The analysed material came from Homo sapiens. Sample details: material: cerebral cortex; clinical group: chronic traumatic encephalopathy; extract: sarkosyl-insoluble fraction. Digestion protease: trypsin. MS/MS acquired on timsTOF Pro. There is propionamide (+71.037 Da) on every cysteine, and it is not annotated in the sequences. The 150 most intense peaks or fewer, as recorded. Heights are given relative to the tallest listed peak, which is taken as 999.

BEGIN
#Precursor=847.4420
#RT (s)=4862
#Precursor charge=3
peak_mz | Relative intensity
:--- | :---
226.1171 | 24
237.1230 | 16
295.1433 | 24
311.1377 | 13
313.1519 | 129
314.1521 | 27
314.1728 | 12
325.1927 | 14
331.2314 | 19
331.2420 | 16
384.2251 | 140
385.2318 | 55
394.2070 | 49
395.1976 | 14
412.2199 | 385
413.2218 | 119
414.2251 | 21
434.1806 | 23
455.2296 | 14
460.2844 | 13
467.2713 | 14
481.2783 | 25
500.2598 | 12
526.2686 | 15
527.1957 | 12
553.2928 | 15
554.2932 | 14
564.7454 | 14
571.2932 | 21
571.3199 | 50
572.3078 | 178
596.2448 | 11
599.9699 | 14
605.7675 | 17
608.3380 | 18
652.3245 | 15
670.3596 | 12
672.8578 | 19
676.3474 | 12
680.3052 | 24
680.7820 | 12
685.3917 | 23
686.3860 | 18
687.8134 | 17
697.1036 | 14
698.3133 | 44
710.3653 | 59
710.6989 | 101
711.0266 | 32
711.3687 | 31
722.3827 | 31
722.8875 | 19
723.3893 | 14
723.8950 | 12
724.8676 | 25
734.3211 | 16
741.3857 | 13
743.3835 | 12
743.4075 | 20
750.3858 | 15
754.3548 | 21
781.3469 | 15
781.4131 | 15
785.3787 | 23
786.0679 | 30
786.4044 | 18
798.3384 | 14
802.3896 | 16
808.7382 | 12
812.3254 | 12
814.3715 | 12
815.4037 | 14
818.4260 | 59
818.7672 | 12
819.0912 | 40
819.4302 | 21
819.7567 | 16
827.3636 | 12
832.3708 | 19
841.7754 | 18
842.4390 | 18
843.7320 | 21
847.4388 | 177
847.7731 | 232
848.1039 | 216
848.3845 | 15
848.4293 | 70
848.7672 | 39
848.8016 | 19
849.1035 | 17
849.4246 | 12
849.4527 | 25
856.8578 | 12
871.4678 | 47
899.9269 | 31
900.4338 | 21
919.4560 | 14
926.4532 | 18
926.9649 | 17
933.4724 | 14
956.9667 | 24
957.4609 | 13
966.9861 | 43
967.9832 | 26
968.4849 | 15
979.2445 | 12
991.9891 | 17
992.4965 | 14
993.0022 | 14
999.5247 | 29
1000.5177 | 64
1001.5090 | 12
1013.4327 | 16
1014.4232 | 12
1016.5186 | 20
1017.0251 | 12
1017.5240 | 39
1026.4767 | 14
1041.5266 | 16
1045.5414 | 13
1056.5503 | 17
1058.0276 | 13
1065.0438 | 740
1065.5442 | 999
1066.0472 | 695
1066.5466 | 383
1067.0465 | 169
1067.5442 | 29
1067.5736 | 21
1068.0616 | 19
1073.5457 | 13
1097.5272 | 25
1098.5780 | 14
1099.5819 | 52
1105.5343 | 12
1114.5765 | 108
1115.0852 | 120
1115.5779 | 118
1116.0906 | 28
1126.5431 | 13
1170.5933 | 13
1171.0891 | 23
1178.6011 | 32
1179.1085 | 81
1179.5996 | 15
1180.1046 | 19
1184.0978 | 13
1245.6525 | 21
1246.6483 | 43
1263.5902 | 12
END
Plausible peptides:
  SPQVPVTCVDVFRPSNPWELAK (confidence 0.99)
Modifications: only the fixed ones; Elemental formula: C115H178N30O33S; Precursor error: +5.8 ppm; Share of listed intensity explained: 69%; Backbone bonds with an ion: 13 of 21; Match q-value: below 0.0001; Protein: 85/88 kDa calcium-independent phospholipase A2 (PLA2G6, O60733); Protein's organism: Homo sapiens; Neutral mass: 2539.304 Da; Order taken from the database: T7-D10, F12-R13, P14-S15, P17-W18, L20-K22
Peak identities:
- y3, 331.2314
- y4, 460.2844
- y6, 743.4075
- y9, 1041.5266
- y11++, 672.8578
- y12++, 722.3827
- y16++, 966.9861
- y17++, 1016.5186
- y18++, 1065.0438
- y19++, 1114.5765
- y19+++, 743.3835
- y20++, 1178.6011
- y21+++, 818.4260
- b3, 313.1519
- b4, 412.2199
- b6, 608.3380
- b10, 1097.5272
- b13++, 750.3858
- b15++, 842.4390
- b19++, 1105.5343
- y8-H2O, 926.4532
- y18-NH3++, 1056.5503
- b3-H2O, 295.1433
- b4-H2O, 394.2070
- b4-NH3, 395.1976
- b13-H2O++, 741.3857
- a4, 384.2251
- precursor-NH3+++, 841.7754
- precursor+++, 847.4388
- internal PQ, 226.1171
- internal VDV, 314.1728
- internal PWEL, 526.2686
- internal PVTCV, 571.2932
- b3 iso1, 314.1521
- a4 iso1, 385.2318
- b4 iso1, 413.2218
- b4 iso2, 414.2251
- y12++ iso1, 722.8875
- y12++ iso2, 723.3893
- y12++ iso3, 723.8950
- y21+++ iso1, 818.7672
- precursor+++ iso1, 847.7731
- precursor+++ iso2, 848.1039
- y17++ iso1, 1017.0251
- y18++ iso1, 1065.5442
- y18++ iso2, 1066.0472
- y18++ iso3, 1066.5466
- y19++ iso1, 1115.0852
- y19++ iso2, 1115.5779
- y20++ iso1, 1179.1085